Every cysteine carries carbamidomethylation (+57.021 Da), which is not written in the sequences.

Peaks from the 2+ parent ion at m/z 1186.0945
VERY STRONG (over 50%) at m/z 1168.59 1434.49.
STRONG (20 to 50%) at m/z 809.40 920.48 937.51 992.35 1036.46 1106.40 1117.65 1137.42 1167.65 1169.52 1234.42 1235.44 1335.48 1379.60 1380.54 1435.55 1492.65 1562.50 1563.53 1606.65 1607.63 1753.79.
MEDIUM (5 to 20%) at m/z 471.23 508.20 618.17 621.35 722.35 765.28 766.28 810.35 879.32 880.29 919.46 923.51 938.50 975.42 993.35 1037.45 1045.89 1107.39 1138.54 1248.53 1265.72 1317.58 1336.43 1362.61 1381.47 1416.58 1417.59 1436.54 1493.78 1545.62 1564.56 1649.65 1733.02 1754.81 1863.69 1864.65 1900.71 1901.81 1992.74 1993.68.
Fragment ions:
508.20	y4
621.35	y5
722.35	y6
809.40	y7
937.51	y8
1036.46	y9
1137.42	y10
1379.60	y12
1492.65	y13
1606.65	y14
1753.79	y15
1117.65	y19^2
618.17	b5
765.28	b6
879.32	b7
992.35	b8
1106.40	b9
1234.42	b10
1335.48	b11
1434.49	b12
1562.50	b13
1649.65	b14
1863.69	b16
1992.74	b17
919.46	y8-H2O
1248.53	y11-NH3
1362.61	y12-NH3
975.42	b8-NH3
1416.58	b12-H2O
1417.59	b12-NH3
1545.62	b13-NH3
766.28	b6 iso1
810.35	y7 iso1
880.29	b7 iso1
938.50	y8 iso1
993.35	b8 iso1
1037.45	y9 iso1
1107.39	b9 iso1
1138.54	y10 iso1
1235.44	b10 iso1
1336.43	b11 iso1
1380.54	y12 iso1
1435.55	b12 iso1
1493.78	y13 iso1
1563.53	b13 iso1
1607.63	y14 iso1
1754.81	y15 iso1
1864.65	b16 iso1
1993.68	b17 iso1
Sequence: HFGEFFNLNQTVQSTIEDIK(+4), almost certain, 99%
Elemental formula: C107H155[2H]4N27O34
Calculated mass: 2370.1794 Da
Backbone bonds with an ion: 14 of 19
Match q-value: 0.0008
Source protein: Interferon-induced GTP-binding protein Mx2 (MX2, P20592)
Organism: Homo sapiens
Measured neutral mass: 2370.174 Da
Residues whose order the peaks leave open: F2-F5, D18-K20

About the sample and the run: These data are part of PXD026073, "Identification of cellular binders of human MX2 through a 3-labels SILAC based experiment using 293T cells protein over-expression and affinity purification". Sample from Homo sapiens. The sample: strain: 293T; material: cell lysate; extract: streptavidin affinity purification. The protein sample was treated with trypsin for digestion. Which instrument? LTQ Orbitrap Velos. Low-resolution MS/MS; allow 0.5 m/z on fragment masses.